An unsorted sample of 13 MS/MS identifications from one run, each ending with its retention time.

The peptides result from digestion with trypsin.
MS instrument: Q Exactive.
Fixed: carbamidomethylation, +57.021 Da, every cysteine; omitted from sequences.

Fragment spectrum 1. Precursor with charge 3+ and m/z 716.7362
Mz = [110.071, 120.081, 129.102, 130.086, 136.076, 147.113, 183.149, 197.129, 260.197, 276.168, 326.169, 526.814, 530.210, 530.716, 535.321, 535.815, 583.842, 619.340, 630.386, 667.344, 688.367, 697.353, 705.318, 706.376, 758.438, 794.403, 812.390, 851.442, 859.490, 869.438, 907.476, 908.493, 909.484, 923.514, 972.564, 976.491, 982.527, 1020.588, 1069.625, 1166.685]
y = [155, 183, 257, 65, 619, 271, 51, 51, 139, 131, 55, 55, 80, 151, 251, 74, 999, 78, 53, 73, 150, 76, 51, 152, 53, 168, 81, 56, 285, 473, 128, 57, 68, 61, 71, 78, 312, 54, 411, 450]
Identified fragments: 147.11 -> y1 +K, 260.20 -> y2 +L, 630.39 -> y5 +EQL, 758.44 -> y6 +Q, 859.49 -> y7 +T, 972.56 -> y8 +L, 1069.63 -> y9 +P, 535.32 -> y9++, 1166.69 -> y10 +P, 583.84 -> y10++, 276.17 -> b2 +KF, 619.34 -> b5 +ETL, 706.38 -> b6 +S, 869.44 -> b7 +Y, 982.53 -> b8 +L, 129.10 -> y1-H2O, 130.09 -> y1-NH3, 688.37 -> b6-H2O, 851.44 -> b7-H2O, 697.35 -> int(PLTQEQ), 120.08 -> Imm-F, 136.08 -> Imm-Y
Leading candidate: KFETLSYLPPLTQEQLLK
Confidence in the match: 99%
Lower-ranked matches: none
Eluted at 162.9 min

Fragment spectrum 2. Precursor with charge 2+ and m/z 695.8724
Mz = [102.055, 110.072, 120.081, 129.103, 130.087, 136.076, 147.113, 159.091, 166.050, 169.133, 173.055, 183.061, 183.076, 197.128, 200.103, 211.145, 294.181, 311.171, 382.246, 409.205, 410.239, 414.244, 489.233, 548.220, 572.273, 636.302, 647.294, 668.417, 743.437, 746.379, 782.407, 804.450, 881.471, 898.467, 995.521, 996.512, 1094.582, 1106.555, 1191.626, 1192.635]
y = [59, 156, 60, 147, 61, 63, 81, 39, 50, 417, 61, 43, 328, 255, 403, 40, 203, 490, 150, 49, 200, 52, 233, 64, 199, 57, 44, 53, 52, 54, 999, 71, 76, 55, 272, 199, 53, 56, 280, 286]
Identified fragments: 147.11 -> y1 +K, 294.18 -> y2 +F, 409.21 -> y3 +D, 572.27 -> y4 +Y, 782.41 -> y6 +PI, 881.47 -> y7 +V, 995.52 -> y8 +N, 1094.58 -> y9 +V, 1191.63 -> y10 +P, 200.10 -> b2 +AQ, 129.10 -> y1-H2O, 130.09 -> y1-NH3, 183.08 -> b2-NH3, 169.13 -> int(PV-CO), 197.13 -> int(PV), 211.15 -> int(PI), 311.17 -> int(PVN), 410.24 -> int(PVNV), 489.23 -> int(PIYD), 636.30 -> int(PIYDF), 120.08 -> Imm-F, 136.08 -> Imm-Y, 1192.64 -> y10 iso1
Leading candidate: AQPVNVPIYDFK
Confidence in the match: 99%
Lower-ranked matches: none
Eluted at 120.4 min

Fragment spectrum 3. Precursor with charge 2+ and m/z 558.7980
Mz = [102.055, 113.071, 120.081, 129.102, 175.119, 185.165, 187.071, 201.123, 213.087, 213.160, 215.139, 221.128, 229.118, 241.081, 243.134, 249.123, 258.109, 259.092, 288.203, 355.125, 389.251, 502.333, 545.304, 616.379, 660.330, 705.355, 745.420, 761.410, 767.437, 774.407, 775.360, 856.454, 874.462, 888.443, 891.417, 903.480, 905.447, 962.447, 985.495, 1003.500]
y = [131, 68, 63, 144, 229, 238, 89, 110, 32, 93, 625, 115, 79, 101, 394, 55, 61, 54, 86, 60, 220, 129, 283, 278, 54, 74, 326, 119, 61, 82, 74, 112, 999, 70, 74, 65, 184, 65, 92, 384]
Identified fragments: 175.12 -> y1 +R, 288.20 -> y2 +L, 389.25 -> y3 +T, 502.33 -> y4 +L, 616.38 -> y5 +N, 745.42 -> y6 +E, 874.46 -> y7 +E, 1003.50 -> y8 +E, 243.13 -> b2 +LE, 856.45 -> y7-H2O, 985.50 -> y8-H2O, 215.14 -> a2, 241.08 -> int(EE-H2O), 259.09 -> int(EE), 102.06 -> Imm-E
Leading candidate: LEEENLTLR
Confidence in the match: 99%
Lower-ranked matches: none
Eluted at 73.0 min

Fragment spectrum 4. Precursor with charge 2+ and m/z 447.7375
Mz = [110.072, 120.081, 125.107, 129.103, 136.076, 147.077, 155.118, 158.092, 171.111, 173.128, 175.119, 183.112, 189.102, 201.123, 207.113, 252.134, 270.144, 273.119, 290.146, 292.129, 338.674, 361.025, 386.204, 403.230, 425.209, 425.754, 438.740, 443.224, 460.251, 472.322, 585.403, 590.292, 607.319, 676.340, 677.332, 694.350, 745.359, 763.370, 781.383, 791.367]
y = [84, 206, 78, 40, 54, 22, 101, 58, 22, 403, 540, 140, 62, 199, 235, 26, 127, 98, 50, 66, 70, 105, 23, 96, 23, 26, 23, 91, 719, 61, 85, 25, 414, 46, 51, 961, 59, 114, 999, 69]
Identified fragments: 175.12 -> y1 +R, 290.15 -> y2 +D, 403.23 -> y3 +L, 460.25 -> y4 +G, 607.32 -> y5 +F, 694.35 -> y6 +S, 781.38 -> y7 +S, 201.12 -> b2 +LS, 158.09 -> y1-NH3, 273.12 -> y2-NH3, 386.20 -> y3-NH3, 443.22 -> y4-NH3, 590.29 -> y5-NH3, 676.34 -> y6-H2O, 338.67 -> y6-H2O++, 763.37 -> y7-H2O, 183.11 -> b2-H2O, 270.14 -> b3-H2O, 173.13 -> a2, 171.11 -> int(GL), 292.13 -> int(SFG), 120.08 -> Imm-F
Leading candidate: LSSFGLDR
Confidence in the match: 99%
Lower-ranked matches: none
Eluted at 71.3 min

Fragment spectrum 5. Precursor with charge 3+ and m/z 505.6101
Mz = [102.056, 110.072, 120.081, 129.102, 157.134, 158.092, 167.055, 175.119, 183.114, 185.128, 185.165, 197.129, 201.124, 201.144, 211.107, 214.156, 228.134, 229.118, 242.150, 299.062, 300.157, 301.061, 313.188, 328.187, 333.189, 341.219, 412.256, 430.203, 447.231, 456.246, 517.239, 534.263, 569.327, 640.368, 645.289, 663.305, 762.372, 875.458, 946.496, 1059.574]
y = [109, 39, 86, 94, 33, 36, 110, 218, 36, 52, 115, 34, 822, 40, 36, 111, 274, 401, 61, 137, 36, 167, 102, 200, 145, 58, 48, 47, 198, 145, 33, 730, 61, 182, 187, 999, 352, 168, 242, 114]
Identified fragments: 175.12 -> y1 +R, 333.19 -> y3 +SA, 447.23 -> y4 +N, 534.26 -> y5 +S, 663.31 -> y6 +E, 762.37 -> y7 +V, 875.46 -> y8 +L, 946.50 -> y9 +A, 1059.57 -> y10 +I, 229.12 -> b2 +DL, 328.19 -> b3 +V, 456.25 -> b4 +Q, 569.33 -> b5 +I, 640.37 -> b6 +A, 158.09 -> y1-NH3, 430.20 -> y4-NH3, 517.24 -> y5-NH3, 645.29 -> y6-H2O, 211.11 -> b2-H2O, 201.12 -> a2, 157.13 -> int(IA-CO), 185.13 -> int(IA), 214.16 -> int(QI-CO), 228.13 -> int(VQ), 242.15 -> int(QI), 313.19 -> int(QIA), 341.22 -> int(LVQ), 412.26 -> int(VQIA), 102.06 -> Imm-E
Leading candidate: DLVQIALVESNSAR
Confidence in the match: 99%
Lower-ranked matches: none
Eluted at 141.9 min

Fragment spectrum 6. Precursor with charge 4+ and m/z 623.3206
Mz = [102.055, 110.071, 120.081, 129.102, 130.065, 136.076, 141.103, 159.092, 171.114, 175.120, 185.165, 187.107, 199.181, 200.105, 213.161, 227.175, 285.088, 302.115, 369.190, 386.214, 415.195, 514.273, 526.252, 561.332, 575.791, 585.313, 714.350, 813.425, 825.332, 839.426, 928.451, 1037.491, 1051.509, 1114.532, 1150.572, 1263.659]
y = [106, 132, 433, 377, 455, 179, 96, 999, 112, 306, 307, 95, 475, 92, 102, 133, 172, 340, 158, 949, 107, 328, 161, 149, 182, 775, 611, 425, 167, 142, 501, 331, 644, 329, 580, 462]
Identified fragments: 175.12 -> y1 +R, 386.21 -> y3 +PN, 514.27 -> y4 +Q, 585.31 -> y5 +A, 714.35 -> y6 +E, 813.43 -> y7 +V, 928.45 -> y8 +D, 1114.53 -> y9 +W, 227.18 -> b2 +II, 839.43 -> b8, 1051.51 -> b10 +PD, 526.25 -> b10++, 1150.57 -> b11 +V, 575.79 -> b11++, 1263.66 -> b12 +L, 369.19 -> y3-NH3, 1037.49 -> y18-H2O++, 199.18 -> a2, 185.17 -> int(VL-CO), 200.11 -> int(AQ), 213.16 -> int(VL), 302.12 -> int(WD), 415.20 -> int(IWD), 102.06 -> Imm-E, 110.07 -> Imm-H, 159.09 -> Imm-W
Leading candidate: IIATHTDSPDVLIWDVEAQPNR
Confidence in the match: 99%
Lower-ranked matches: none
Eluted at 146.5 min

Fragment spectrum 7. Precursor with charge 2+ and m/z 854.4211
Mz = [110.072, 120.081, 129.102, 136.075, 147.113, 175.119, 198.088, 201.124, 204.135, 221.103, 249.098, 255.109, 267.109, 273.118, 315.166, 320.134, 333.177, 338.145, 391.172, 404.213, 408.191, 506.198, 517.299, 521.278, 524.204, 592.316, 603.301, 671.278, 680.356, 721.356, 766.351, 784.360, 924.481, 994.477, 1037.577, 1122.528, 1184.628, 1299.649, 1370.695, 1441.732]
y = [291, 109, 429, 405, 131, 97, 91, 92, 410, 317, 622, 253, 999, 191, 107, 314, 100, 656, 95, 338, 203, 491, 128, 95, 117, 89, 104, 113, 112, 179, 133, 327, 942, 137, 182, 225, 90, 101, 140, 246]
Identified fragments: 147.11 -> y1 +K, 204.14 -> y2 +G, 333.18 -> y3 +E, 680.36 -> y6 +FLS, 924.48 -> y8 +PF, 1037.58 -> y9 +L, 1184.63 -> y10 +F, 1299.65 -> y11 +D, 1370.70 -> y12 +A, 1441.73 -> y13 +A, 267.11 -> b2 +EH, 338.15 -> b3 +A, 524.20 -> b5 +AD, 671.28 -> b6 +F, 784.36 -> b7 +L, 129.10 -> y1-H2O, 315.17 -> y3-H2O, 249.10 -> b2-H2O, 320.13 -> b3-H2O, 391.17 -> b4-H2O, 506.20 -> b5-H2O, 766.35 -> b7-H2O, 201.12 -> int(LS), 592.32 -> int(PFFLS), 721.36 -> int(PFFLSE), 110.07 -> Imm-H, 120.08 -> Imm-F
Leading candidate: EHAADFLPFFLSEGK
Confidence in the match: 99%
Lower-ranked matches: none
Eluted at 156.5 min

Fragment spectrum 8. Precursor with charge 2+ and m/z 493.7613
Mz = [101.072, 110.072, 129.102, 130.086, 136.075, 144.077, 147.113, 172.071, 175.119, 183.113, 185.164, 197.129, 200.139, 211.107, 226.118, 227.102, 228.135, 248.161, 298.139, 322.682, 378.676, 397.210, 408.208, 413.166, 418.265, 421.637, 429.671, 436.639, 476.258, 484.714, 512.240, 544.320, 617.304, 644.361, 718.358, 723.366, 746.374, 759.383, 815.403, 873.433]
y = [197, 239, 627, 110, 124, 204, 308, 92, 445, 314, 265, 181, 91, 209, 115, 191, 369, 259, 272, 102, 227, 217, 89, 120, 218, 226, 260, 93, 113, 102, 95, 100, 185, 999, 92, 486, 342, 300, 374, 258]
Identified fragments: 147.11 -> y1 +K, 248.16 -> y2 +T, 418.27 -> y4 +AV, 644.36 -> y6 +PE, 322.68 -> y6++, 759.38 -> y7 +D, 873.43 -> y8 +N, 228.14 -> b2 +LN, 129.10 -> y1-H2O, 130.09 -> y1-NH3, 211.11 -> b2-NH3, 200.14 -> a2, 298.14 -> int(PEA), 397.21 -> int(PEAV), 413.17 -> int(DPEA)
Leading candidate: LNDPEAVTK
Confidence in the match: 99%
Lower-ranked matches: none
Eluted at 37.1 min

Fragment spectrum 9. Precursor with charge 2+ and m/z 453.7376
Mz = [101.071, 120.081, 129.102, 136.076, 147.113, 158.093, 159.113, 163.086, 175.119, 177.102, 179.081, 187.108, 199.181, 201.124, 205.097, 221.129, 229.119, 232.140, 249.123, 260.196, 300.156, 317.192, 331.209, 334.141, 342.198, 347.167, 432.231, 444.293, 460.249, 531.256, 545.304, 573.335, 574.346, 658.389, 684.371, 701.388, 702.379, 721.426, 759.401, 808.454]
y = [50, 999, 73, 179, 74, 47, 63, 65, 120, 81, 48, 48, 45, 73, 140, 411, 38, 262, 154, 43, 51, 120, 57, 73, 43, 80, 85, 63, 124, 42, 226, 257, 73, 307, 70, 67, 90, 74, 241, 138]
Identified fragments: 175.12 -> y1 +R, 232.14 -> y2 +G, 347.17 -> y3 +D, 460.25 -> y4 +L, 573.34 -> y5 +L, 702.38 -> y6 +E, 759.40 -> y7 +G, 205.10 -> b2 +FG, 334.14 -> b3 +E, 158.09 -> y1-NH3, 684.37 -> y6-H2O, 177.10 -> a2, 201.12 -> int(LD-CO), 229.12 -> int(LD), 300.16 -> int(GEL), 120.08 -> Imm-F
Leading candidate: FGELLDGR
Confidence in the match: 99%
Lower-ranked matches: none
Eluted at 80.5 min

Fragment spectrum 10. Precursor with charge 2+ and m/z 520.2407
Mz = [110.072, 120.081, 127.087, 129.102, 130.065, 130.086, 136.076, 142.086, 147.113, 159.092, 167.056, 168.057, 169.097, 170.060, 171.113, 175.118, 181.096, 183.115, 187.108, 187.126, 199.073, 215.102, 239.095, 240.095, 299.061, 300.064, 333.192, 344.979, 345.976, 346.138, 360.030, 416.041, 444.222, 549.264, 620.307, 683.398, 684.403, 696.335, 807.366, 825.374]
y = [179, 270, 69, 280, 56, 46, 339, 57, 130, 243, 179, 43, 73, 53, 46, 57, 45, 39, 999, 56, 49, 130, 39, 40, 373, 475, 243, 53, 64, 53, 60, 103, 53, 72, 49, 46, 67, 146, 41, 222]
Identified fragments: 147.11 -> y1 +K, 333.19 -> y2 +W, 549.26 -> y4 +SE, 696.34 -> y5 +F, 825.37 -> y6 +E, 215.10 -> b2 +DV, 129.10 -> y1-H2O, 130.09 -> y1-NH3, 444.22 -> y3-H2O, 807.37 -> y6-H2O, 187.11 -> a2, 120.08 -> Imm-F, 159.09 -> Imm-W
Leading candidate: DVEFSEWK
Confidence in the match: 99%
Lower-ranked matches: none
Eluted at 98.5 min

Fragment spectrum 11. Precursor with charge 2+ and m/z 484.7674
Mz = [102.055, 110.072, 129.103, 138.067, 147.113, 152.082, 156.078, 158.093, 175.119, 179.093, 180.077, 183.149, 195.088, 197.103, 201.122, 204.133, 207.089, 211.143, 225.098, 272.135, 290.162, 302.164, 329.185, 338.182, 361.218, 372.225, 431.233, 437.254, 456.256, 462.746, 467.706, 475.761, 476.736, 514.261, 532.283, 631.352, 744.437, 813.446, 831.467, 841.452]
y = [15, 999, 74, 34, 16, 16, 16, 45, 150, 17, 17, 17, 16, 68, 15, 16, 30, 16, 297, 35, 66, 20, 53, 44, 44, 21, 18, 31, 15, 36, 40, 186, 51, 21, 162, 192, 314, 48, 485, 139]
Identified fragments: 175.12 -> y1 +R, 431.23 -> y4 +AAN, 532.28 -> y5 +T, 631.35 -> y6 +V, 744.44 -> y7 +L, 831.47 -> y8 +S, 225.10 -> b2 +HS, 338.18 -> b3 +L, 437.25 -> b4 +V, 158.09 -> y1-NH3, 272.14 -> y2-NH3, 207.09 -> b2-H2O, 197.10 -> a2, 475.76 -> precursor-H2O++, 201.12 -> int(SL), 110.07 -> Imm-H
Leading candidate: HSLVTAANR
Confidence in the match: 99%
Lower-ranked matches: none
Eluted at 26.9 min

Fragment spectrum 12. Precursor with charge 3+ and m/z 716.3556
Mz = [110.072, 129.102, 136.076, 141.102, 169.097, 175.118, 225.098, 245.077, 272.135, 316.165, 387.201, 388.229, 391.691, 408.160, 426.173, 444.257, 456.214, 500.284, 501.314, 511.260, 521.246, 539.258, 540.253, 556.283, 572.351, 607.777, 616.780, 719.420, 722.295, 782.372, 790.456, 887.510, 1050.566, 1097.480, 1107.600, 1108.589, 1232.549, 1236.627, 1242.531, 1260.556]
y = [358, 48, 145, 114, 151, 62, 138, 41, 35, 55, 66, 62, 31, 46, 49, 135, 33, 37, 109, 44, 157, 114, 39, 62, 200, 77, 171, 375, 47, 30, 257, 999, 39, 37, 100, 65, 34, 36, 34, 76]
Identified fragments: 175.12 -> y1 +R, 388.23 -> y3 +VN, 501.31 -> y4 +L, 572.35 -> y5 +A, 719.42 -> y6 +F, 790.46 -> y7 +A, 887.51 -> y8 +P, 444.26 -> y8++, 1050.57 -> y9 +Y, 1107.60 -> y10 +G, 1236.63 -> y11 +E, 225.10 -> b2 +HS, 426.17 -> b4 +NS, 539.26 -> b5 +I, 782.37 -> b7 +KD, 391.69 -> b7++, 456.21 -> b8++ +E, 1097.48 -> b10 +EG, 1260.56 -> b11 +Y, 272.14 -> y2-NH3, 408.16 -> b4-H2O, 521.25 -> b5-H2O, 1242.53 -> b11-H2O, 511.26 -> a5, 1232.55 -> a11, 141.10 -> int(PA-CO), 169.10 -> int(PA), 245.08 -> int(DE), 316.17 -> int(PAF), 387.20 -> int(PAFA), 500.28 -> int(PAFAL), 110.07 -> Imm-H, 136.08 -> Imm-Y
Leading candidate: HSNSIKDEEGYPAFALVNR
Confidence in the match: 99%
Lower-ranked matches: none
Eluted at 105.6 min

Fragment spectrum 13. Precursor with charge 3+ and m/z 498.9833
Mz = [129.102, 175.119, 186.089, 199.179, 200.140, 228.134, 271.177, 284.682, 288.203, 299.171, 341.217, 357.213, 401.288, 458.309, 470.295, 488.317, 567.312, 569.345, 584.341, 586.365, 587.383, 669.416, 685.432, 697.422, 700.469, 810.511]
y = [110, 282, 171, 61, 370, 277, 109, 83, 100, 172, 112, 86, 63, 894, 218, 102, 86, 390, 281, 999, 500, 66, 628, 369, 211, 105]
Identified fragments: 175.12 -> y1 +R, 288.20 -> y2 +L, 401.29 -> y3 +L, 458.31 -> y4 +G, 586.37 -> y5 +Q, 685.43 -> y6 +V, 228.13 -> b2 +NL, 341.22 -> b3 +L, 810.51 -> b7, 271.18 -> y2-NH3, 569.35 -> y5-NH3, 200.14 -> a2, 186.09 -> int(QG), 299.17 -> int(QGL), 470.30 -> int(KELV)
Leading candidate: NLLKELVVQGLLR
Confidence in the match: 98%
Lower-ranked matches: none
Eluted at 191.2 min